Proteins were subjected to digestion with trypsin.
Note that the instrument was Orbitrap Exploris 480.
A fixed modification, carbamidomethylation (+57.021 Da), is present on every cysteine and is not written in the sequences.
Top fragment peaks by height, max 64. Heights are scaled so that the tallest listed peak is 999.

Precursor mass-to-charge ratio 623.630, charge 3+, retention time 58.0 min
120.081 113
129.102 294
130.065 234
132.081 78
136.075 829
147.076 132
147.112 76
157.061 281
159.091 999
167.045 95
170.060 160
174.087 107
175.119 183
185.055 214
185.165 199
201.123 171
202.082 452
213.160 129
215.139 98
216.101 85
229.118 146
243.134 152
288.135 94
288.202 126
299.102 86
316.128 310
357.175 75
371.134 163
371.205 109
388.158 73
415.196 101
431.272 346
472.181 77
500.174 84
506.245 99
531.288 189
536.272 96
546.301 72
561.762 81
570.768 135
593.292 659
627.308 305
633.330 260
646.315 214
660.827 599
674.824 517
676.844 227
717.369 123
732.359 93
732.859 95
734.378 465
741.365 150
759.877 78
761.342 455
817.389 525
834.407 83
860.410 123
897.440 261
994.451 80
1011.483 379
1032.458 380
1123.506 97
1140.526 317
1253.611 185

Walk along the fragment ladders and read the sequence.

The precursor's neutral mass is 1867.868 Da, given m/z 623.630 and charge 3+.

In the y series, reading runs from the C-terminus and begins at water plus a proton (19.018):
y1 147.112: +128.094 = K
y3 431.272: +284.160 = a gap that fits Q + R (order open)
y4 546.301: +115.029 = D
y5 633.330: +87.029 = S
y6 734.378: +101.048 = T
y7 897.440: +163.062 = Y
y8 1011.483: +114.043 = N
y9 1140.526: +129.043 = E
y10 1253.611: +113.085 = L/I
From the last y ion to the intact peptide (MH+): 615.26 = an unresolved gap

Reading from the N-terminal end, the b series starts at a proton (1.007):
b2 202.082: +201.075 = a gap that fits N + S (order open)
b3 388.158: +186.076 = W

Across the two ladders, b 388.158 to the complement of y 1253.611: 228.11 = a gap that fits D + L/I, or E + V (order open)

Putting the steps together: [gap 201.075]W[gap 228.11]LENYTSD[gap 284.160]K. This is not a full sequence. Mass does not tell L from I, so L stands for either.

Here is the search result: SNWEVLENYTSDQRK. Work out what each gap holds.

The gap of 201.075 is SN, calculated 201.075.
The gap of 228.11 is EV, calculated 228.111.
The gap of 284.160 is QR, calculated 284.160.
Calculated mass 1867.870 Da; observed 1867.868 Da.

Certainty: 99%
Labelled peaks: 159.091 is imm. W, 136.075 is imm. Y, 734.378 is y6, 202.082 is b2, 1011.483 is y8, 431.272 is y3, 1140.526 is y9, 316.128 is int WE, 627.308 is y10++, 129.102 is y1-H2O, 897.440 is y7, 633.330 is y5, 676.844 is y11++, 185.055 is b2-NH3, 185.165 is int VL-CO, 1253.611 is y10, 201.123 is int EV-CO, 371.134 is b3-NH3, 243.134 is int LE, 741.365 is y12++, 229.118 is int EV, 570.768 is y9++, 213.160 is int VL, 174.087 is a2, 415.196 is int WEV, 506.245 is y8++, 215.139 is int LE-CO, 1123.506 is y9-NH3, 732.859 is y12-H2O++ isotope, 288.135 is int WE-CO, 732.359 is y12-H2O++, 500.174 is b4-NH3, 834.407 is y13++, 561.762 is y9-H2O++, 994.451 is y8-NH3, 147.112 is y1, 357.175 is int LEN, 388.158 is b3, 546.301 is y4